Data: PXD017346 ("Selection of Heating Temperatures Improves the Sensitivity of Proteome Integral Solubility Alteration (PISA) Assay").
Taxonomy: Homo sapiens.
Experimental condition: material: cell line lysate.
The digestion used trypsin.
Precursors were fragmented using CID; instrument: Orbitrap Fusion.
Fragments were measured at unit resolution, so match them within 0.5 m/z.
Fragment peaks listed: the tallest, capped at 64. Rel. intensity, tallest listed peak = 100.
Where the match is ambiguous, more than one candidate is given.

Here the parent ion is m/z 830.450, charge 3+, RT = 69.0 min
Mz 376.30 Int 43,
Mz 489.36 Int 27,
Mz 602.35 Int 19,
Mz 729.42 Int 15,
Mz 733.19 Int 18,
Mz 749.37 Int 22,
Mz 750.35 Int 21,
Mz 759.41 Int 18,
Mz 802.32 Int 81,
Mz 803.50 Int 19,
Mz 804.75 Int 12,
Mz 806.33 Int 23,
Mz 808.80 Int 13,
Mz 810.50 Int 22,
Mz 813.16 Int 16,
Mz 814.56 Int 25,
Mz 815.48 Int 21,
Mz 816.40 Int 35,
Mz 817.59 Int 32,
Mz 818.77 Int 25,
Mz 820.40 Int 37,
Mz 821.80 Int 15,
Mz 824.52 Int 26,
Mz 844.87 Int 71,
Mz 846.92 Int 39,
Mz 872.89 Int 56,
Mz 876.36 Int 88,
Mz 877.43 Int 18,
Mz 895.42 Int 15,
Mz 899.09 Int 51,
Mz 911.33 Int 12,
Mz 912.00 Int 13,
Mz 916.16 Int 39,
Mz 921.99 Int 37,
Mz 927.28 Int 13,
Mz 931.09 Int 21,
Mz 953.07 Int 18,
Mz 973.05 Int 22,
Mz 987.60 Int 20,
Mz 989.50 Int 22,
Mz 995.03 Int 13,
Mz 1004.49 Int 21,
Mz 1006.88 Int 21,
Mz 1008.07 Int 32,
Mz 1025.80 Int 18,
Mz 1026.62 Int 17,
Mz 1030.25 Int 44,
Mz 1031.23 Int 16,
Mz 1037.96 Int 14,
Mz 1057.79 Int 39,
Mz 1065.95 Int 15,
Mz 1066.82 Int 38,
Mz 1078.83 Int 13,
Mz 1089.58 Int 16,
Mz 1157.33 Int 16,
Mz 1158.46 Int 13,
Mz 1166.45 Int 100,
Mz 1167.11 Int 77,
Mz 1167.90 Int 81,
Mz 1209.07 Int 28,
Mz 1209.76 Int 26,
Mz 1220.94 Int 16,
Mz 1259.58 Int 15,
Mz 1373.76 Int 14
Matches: {"[+229.1629]-EGTIGDMAILGITESFQVK[+229.1629], carrying a sodium ion in place of a proton (+21.982 Da) at an undetermined site": "40%"}
Precursor neutral mass: 2488.328 Da
Peak labels:
376.30,y1
1089.58,y7
1259.58,y9
844.87,y13²⁺
1037.96,y17²⁺
1065.95,y18²⁺
802.32,b6
1004.49,b8
1008.07,b17²⁺
1057.79,b18²⁺
489.36,a3
824.52,p-H2O³⁺
803.50,b6 isotope